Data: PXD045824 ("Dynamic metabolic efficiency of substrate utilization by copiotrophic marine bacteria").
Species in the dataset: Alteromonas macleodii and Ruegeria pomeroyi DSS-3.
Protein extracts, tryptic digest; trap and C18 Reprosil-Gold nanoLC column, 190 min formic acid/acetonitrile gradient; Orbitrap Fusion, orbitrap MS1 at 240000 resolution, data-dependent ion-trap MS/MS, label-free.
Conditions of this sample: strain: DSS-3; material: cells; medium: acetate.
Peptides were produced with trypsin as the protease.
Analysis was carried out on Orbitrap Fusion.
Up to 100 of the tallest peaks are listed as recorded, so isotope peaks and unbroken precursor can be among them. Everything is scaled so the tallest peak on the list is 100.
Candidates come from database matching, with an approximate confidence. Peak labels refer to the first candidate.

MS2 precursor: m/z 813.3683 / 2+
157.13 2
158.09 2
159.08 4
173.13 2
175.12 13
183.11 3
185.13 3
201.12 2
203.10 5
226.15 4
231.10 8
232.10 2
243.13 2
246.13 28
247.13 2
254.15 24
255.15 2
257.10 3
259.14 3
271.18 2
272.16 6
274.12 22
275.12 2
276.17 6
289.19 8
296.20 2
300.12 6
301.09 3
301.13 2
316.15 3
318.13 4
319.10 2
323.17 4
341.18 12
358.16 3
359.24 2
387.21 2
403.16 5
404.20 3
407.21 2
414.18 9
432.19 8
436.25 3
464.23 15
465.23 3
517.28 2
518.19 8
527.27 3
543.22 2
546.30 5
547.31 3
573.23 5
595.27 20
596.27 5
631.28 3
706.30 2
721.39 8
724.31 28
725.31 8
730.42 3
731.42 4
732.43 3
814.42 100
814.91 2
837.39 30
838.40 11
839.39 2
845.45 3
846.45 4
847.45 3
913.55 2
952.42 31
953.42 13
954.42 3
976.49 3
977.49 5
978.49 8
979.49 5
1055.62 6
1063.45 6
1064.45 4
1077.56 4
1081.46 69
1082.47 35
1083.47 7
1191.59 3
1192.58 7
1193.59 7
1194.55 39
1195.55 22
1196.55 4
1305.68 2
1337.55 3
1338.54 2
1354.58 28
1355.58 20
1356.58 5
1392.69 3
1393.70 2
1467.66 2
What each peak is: 175.12: y1 +R | 276.17: y2 +T | 407.21: y3 +M | 464.23: y4 +G | 595.27: y5 +M | 724.31: y6 +E | 837.39: y7 +I | 952.42: y8 +D | 1081.46: y9 +E | 1194.55: y10 +I | 1354.58: y11 +C[+57.0215] | 1467.66: y12 +I | 159.08: b2 +GT | 272.16: b3 +I | 432.19: b4 +C[+57.0215] | 158.09: y1-NH3 | 259.14: y2-NH3 | 706.30: y6-H2O | 1063.45: y9-H2O | 1337.55: y11-NH3 | 254.15: b3-H2O | 414.18: b4-H2O | 527.27: b5-H2O | 404.20: a4 | 243.13: int. IE | 246.13: int. IC[+57.0215]-CO | 274.12: int. IC[+57.0215] | 358.16: int. IED | 387.21: int. IC[+57.0215]I | 403.16: int. C[+57.0215]IE | 518.19: int. C[+57.0215]IED | 247.13: int. IC[+57.0215]-CO iso1 | 255.15: b3-H2O iso1 | 275.12: int. IC[+57.0215] iso1 | 465.23: y4 iso1 | 596.27: y5 iso1 | 725.31: y6 iso1 | 838.40: y7 iso1 | 953.42: y8 iso1 | 1064.45: y9-H2O iso1 | 1082.47: y9 iso1 | 1083.47: y9 iso2 | 1195.55: y10 iso1 | 1196.55: y10 iso2 | 1355.58: y11 iso1 | 1356.58: y11 iso2
First choice: GTIC[+57.0215]IEDIEMGMTR (99%)
Mods: carbamidomethylation on C4; Chemical formula: C65H112N18O24S3; Precursor error: -2.4 ppm; Share of listed intensity explained: 65%; Bonds covered: 12 of 13; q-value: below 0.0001; Protein: MaoC domain protein (SPO3152, Q5LNQ1); Protein positions: 25-38; Order taken from the database: G1-T2